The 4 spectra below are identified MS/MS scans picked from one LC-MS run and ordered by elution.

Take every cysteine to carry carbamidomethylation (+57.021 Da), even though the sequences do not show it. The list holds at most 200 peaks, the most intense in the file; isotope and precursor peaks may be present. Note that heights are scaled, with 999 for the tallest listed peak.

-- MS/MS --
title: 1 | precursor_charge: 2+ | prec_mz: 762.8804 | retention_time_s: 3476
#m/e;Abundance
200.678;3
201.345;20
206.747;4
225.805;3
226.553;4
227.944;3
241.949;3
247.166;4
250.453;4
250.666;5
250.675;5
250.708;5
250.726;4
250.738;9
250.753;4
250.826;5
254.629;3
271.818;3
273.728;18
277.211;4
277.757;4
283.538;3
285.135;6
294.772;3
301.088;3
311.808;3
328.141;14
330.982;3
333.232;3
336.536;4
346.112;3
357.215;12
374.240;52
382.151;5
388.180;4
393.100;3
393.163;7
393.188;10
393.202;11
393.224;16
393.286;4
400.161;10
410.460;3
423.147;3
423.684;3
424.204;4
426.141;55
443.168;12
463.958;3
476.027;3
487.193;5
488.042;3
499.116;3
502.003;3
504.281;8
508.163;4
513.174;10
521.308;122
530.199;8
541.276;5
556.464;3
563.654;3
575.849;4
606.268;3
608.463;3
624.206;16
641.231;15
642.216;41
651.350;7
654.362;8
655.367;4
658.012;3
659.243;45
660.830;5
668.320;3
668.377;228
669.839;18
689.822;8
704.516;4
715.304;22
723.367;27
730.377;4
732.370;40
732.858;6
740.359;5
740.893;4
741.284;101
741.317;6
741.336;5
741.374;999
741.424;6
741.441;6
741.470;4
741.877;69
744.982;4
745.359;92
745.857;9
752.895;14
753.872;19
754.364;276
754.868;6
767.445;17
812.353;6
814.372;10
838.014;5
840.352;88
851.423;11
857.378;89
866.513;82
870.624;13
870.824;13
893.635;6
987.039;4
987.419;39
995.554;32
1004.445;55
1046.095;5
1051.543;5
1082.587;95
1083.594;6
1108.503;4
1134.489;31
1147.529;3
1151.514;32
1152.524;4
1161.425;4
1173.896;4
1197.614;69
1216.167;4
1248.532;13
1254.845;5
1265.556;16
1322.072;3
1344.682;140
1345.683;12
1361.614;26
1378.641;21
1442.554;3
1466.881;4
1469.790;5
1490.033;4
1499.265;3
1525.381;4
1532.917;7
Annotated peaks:
374.240	y3 +NIK
521.308	y4 +F
668.377	y5 +F
767.445	y6 +V
866.513	y7 +V
995.554	y8 +E
1082.587	y9 +S
1197.614	y10 +D
1344.682	y11 +F
328.141	b2 +(carb)-HF
443.168	b3 +D
530.199	b4 +S
659.243	b5 +E
857.378	b7 +VV
1004.445	b8 +F
1151.514	b9 +F
1265.556	b10 +N
1378.641	b11 +I
689.822	b11 2+
357.215	y3-NH3
504.281	y4-NH3
651.350	y5-NH3
641.231	b5-H2O
1248.532	b10-NH3
1361.614	b11-NH3
753.872	precursor-H2O 2+
754.364	precursor-NH3 2+
754.868	precursor-NH3 2+ isotope
1083.594	y9 isotope
1152.524	b9 isotope
1345.683	y11 isotope
Proposed peptide: (carb)-HFDSEVVFFNIK
Probability: 0.85
Other contenders: anything else (0.15)

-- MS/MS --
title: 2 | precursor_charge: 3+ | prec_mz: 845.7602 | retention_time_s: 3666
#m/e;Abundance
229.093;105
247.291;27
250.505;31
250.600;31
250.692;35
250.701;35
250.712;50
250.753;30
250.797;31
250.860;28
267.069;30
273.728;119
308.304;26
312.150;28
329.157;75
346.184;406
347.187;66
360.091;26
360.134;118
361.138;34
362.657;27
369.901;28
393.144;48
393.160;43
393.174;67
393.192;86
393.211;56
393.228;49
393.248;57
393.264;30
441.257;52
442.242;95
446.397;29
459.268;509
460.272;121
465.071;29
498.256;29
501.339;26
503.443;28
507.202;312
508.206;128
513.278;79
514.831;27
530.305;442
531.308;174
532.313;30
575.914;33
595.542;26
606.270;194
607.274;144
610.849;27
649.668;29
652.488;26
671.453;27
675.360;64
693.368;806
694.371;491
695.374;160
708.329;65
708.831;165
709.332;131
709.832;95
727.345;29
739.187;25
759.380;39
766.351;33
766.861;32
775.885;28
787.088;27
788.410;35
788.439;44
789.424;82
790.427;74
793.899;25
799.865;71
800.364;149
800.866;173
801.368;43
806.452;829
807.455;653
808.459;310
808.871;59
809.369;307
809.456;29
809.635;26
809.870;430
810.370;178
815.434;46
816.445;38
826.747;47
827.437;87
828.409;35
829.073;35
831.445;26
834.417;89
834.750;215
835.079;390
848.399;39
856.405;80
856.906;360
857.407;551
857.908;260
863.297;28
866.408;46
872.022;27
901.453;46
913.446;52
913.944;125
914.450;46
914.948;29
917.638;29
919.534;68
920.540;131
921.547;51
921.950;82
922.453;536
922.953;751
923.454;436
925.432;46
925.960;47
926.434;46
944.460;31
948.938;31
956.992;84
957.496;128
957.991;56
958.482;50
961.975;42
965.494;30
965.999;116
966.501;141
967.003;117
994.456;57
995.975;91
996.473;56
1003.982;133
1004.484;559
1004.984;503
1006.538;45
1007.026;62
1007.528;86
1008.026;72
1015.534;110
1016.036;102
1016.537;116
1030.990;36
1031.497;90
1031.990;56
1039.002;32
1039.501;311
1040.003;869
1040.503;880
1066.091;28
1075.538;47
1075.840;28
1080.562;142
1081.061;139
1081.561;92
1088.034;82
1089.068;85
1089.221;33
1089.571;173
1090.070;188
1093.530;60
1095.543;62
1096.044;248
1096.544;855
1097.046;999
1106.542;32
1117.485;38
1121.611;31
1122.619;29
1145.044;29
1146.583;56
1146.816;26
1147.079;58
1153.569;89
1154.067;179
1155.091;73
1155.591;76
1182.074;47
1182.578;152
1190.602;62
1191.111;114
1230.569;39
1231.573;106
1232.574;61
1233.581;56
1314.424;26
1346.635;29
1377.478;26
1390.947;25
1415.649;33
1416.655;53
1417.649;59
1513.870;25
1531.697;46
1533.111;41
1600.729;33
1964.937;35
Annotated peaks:
346.184	y3 +NGR
459.268	y4 +L
530.305	y5 +A
693.368	y6 +Y
806.452	y7 +I
919.534	y8 +I
965.494	y17 2+
229.093	b2 +(carb)-NA
360.134	b3 +M
507.202	b4 +F
606.270	b5 +V
1117.485	b9
1230.569	b10 +L
1415.649	b12 +NA
708.329	b12 2+
808.871	b14 2+ +NS
921.950	b16 2+ +II
1039.002	b18 2+ +YA
1095.543	b19 2+ +L
329.157	y3-NH3
441.257	y4-H2O
442.242	y4-NH3
513.278	y5-NH3
789.424	y7-NH3
956.992	y17-NH3 2+
799.865	b14-H2O 2+
856.405	b15-H2O 2+
913.446	b16-NH3 2+
347.187	y3 isotope
361.138	b3 isotope
460.272	y4 isotope
508.206	b4 isotope
531.308	y5 isotope
532.313	y5 2nd isotope
607.274	b5 isotope
694.371	y6 isotope
695.374	y6 2nd isotope
790.427	y7-NH3 isotope
807.455	y7 isotope
808.459	y7 2nd isotope
809.456	y7 3rd isotope
957.496	y17-NH3 2+ isotope
957.991	y17-NH3 2+ 2nd isotope
1416.655	b12 isotope
1417.649	b12 2nd isotope
Proposed peptide: (carb)-NAMFVPHYNLNANSIIYALNGR
Probability: 0.90
Other contenders: n/a

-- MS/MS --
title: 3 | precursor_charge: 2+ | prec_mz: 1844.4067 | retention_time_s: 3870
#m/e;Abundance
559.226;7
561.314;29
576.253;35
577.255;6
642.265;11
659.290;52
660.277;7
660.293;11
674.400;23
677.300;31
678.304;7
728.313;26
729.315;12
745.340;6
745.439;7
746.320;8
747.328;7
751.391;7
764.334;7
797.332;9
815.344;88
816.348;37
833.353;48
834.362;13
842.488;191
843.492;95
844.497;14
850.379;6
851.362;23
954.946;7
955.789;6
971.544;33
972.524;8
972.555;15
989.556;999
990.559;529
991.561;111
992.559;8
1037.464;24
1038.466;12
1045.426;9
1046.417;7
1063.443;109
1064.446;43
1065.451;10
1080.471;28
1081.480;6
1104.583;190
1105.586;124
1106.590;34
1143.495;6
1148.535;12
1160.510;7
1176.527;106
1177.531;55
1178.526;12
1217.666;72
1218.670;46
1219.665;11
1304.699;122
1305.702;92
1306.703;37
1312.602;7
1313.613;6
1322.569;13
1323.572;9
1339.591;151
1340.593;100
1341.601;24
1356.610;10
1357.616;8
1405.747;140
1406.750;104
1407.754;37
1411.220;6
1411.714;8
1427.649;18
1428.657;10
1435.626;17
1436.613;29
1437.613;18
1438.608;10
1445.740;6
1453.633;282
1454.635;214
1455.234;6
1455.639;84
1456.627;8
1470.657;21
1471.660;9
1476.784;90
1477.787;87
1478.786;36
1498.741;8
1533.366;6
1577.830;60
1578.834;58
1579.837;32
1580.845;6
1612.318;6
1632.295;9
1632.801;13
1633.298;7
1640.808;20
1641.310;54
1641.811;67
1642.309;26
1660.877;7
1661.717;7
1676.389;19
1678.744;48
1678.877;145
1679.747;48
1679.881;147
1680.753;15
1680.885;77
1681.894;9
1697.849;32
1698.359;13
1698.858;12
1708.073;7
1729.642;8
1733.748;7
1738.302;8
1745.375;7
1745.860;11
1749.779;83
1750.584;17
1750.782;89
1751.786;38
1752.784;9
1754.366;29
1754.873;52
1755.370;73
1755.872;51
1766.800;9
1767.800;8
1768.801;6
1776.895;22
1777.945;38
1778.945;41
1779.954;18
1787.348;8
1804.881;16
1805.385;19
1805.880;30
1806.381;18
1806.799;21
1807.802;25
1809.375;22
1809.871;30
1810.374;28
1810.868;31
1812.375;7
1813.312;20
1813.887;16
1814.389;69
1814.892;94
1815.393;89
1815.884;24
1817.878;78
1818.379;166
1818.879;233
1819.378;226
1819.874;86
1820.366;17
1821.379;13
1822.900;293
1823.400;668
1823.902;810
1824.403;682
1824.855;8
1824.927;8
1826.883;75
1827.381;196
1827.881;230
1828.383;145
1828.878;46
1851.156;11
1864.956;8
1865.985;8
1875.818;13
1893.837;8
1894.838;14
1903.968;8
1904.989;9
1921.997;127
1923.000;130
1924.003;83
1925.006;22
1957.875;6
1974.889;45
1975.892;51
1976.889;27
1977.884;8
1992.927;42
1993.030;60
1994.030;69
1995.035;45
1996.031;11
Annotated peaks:
561.314	y4
674.400	y5 +L
745.439	y6 +A
842.488	y7 +P
989.556	y8 +F
1104.583	y9 +D
1217.666	y10 +L
1304.699	y11 +S
1405.747	y12 +T
1476.784	y13 +A
1577.830	y14 +T
1678.877	y15 +T
1777.945	y16 +V
1921.997	y18 +GS
1993.030	y19 +A
1640.808	y31 2+
1754.366	y33 2+ +NI
1080.471	b10
1356.610	b12 +IY
1470.657	b13 +N
1766.800	b16 +PQA
971.544	y8-H2O
972.524	y8-NH3
1660.877	y15-H2O
1632.295	y31-NH3 2+
1745.375	y33-H2O 2+
576.253	b5-NH3
677.300	b6-NH3
764.334	b7-NH3
850.379	b8-H2O
851.362	b8-NH3
1063.443	b10-NH3
1176.527	b11-NH3
1339.591	b12-NH3
1453.633	b13-NH3
1678.744	b15-NH3
1749.779	b16-NH3
1806.799	b17-NH3
1893.837	b18-NH3
577.255	b5-NH3 isotope
678.304	b6-NH3 isotope
843.492	y7 isotope
844.497	y7 2nd isotope
972.555	y8-H2O isotope
990.559	y8 isotope
991.561	y8 2nd isotope
992.559	y8 3rd isotope
1064.446	b10-NH3 isotope
1065.451	b10-NH3 2nd isotope
1081.480	b10 isotope
1105.586	y9 isotope
1106.590	y9 2nd isotope
1177.531	b11-NH3 isotope
1178.526	b11-NH3 2nd isotope
1218.670	y10 isotope
1219.665	y10 2nd isotope
1305.702	y11 isotope
1306.703	y11 2nd isotope
1340.593	b12-NH3 isotope
1341.601	b12-NH3 2nd isotope
1357.616	b12 isotope
1406.750	y12 isotope
1407.754	y12 2nd isotope
1454.635	b13-NH3 isotope
1455.639	b13-NH3 2nd isotope
1471.660	b13 isotope
1477.787	y13 isotope
1478.786	y13 2nd isotope
1578.834	y14 isotope
1579.837	y14 2nd isotope
1580.845	y14 3rd isotope
1632.801	y31-NH3 2+ isotope
1633.298	y31-NH3 2+ 2nd isotope
1641.310	y31 2+ isotope
1641.811	y31 2+ 2nd isotope
1642.309	y31 2+ 3rd isotope
1679.747	b15-NH3 isotope
1679.881	y15 isotope
1680.753	b15-NH3 2nd isotope
1680.885	y15 2nd isotope
1681.894	y15 3rd isotope
1750.782	b16-NH3 isotope
1751.786	b16-NH3 2nd isotope
1752.784	b16-NH3 3rd isotope
1754.873	y33 2+ isotope
1755.370	y33 2+ 2nd isotope
1755.872	y33 2+ 3rd isotope
1767.800	b16 isotope
1768.801	b16 2nd isotope
1778.945	y16 isotope
1779.954	y16 2nd isotope
1807.802	b17-NH3 isotope
1894.838	b18-NH3 isotope
1923.000	y18 isotope
1924.003	y18 2nd isotope
1925.006	y18 3rd isotope
1994.030	y19 isotope
1995.035	y19 2nd isotope
1996.031	y19 3rd isotope
Proposed peptide: (carb)-HNIGQTSSPDIYNPQAGSVTTATSLDFPALSWLR
Probability: 0.85
Other contenders: anything else (0.15)

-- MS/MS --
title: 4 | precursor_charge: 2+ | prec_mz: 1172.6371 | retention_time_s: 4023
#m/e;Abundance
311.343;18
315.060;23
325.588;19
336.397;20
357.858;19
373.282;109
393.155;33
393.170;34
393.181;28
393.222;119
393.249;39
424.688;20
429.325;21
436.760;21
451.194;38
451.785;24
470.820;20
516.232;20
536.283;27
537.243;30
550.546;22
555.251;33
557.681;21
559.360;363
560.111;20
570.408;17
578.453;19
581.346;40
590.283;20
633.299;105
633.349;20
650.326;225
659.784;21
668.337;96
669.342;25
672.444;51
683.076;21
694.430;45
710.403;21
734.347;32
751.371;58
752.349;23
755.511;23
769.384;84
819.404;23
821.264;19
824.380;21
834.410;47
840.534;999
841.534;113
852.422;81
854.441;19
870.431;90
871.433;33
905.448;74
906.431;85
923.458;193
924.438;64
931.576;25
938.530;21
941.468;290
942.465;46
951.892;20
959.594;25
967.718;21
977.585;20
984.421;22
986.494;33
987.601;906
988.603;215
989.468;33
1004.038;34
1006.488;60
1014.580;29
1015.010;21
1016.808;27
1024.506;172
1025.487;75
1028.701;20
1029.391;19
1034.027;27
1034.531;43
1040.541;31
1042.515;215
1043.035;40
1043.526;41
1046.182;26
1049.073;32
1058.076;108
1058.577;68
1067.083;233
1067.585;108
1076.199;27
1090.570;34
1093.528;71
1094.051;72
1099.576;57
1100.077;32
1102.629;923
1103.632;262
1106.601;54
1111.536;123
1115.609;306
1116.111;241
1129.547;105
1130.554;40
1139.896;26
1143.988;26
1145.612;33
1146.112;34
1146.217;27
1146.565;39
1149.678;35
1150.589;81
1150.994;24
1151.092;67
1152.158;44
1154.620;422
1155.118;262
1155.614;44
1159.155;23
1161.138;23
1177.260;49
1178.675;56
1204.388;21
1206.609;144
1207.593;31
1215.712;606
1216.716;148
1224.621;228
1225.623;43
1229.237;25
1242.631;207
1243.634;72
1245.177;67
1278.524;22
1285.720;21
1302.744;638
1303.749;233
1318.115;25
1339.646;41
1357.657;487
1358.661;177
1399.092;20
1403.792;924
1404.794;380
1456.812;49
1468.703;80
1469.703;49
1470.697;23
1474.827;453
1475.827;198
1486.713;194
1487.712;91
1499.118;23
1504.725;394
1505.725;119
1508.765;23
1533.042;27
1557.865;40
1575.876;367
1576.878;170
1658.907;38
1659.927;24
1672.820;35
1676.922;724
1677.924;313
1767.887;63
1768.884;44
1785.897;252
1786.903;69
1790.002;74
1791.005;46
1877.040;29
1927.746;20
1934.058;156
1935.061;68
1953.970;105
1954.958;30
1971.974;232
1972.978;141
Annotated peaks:
373.282	y3 +LLK
559.360	y4 +W
672.444	y5 +L
840.534	y7 +PA
987.601	y8 +F
1102.629	y9 +D
1215.712	y10 +L
1302.744	y11 +S
1403.792	y12 +T
1474.827	y13 +A
1575.876	y14 +T
1676.922	y15 +T
1790.002	y16 +I
1877.040	y17 +S
1934.058	y18 +G
1067.083	y20 2+ +QA
1115.609	y21 2+ +P
555.251	b6
668.337	b7 +I
769.384	b8 +T
870.431	b9 +T
941.468	b10 +A
1042.515	b11 +T
1129.547	b12 +S
1242.631	b13 +L
1357.657	b14 +D
1504.725	b15 +F
1672.820	b17 +PA
1785.897	b18 +L
1971.974	b19 +W
1285.720	y11-NH3
1456.812	y13-H2O
1557.865	y14-H2O
1658.907	y15-H2O
1058.076	y20-H2O 2+
1106.601	y21-H2O 2+
451.194	b5-NH3
537.243	b6-H2O
650.326	b7-H2O
751.371	b8-H2O
852.422	b9-H2O
923.458	b10-H2O
924.438	b10-NH3
1024.506	b11-H2O
1025.487	b11-NH3
1111.536	b12-H2O
1224.621	b13-H2O
1339.646	b14-H2O
1486.713	b15-H2O
1767.887	b18-H2O
1953.970	b19-H2O
581.346	internal PALWL
694.430	internal PALWLL
669.342	b7 isotope
841.534	y7 isotope
871.433	b9 isotope
942.465	b10 isotope
988.603	y8 isotope
1043.526	b11 isotope
1058.577	y20-H2O 2+ isotope
1067.585	y20 2+ isotope
1103.632	y9 isotope
1116.111	y21 2+ isotope
1130.554	b12 isotope
1216.716	y10 isotope
1225.623	b13-H2O isotope
1243.634	b13 isotope
1303.749	y11 isotope
1358.661	b14 isotope
1404.794	y12 isotope
1475.827	y13 isotope
1487.712	b15-H2O isotope
1505.725	b15 isotope
1576.878	y14 isotope
1677.924	y15 isotope
1768.884	b18-H2O isotope
1786.903	b18 isotope
1791.005	y16 isotope
1935.061	y18 isotope
1954.958	b19-H2O isotope
1972.978	b19 isotope
Proposed peptide: NPQAGSITTATSLDFPALWLLK
Probability: 0.99
Other contenders: n/a

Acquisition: The proteins underwent trypsin digestion. Mass spectrometer: LTQ Orbitrap. Fragmentation method: CID.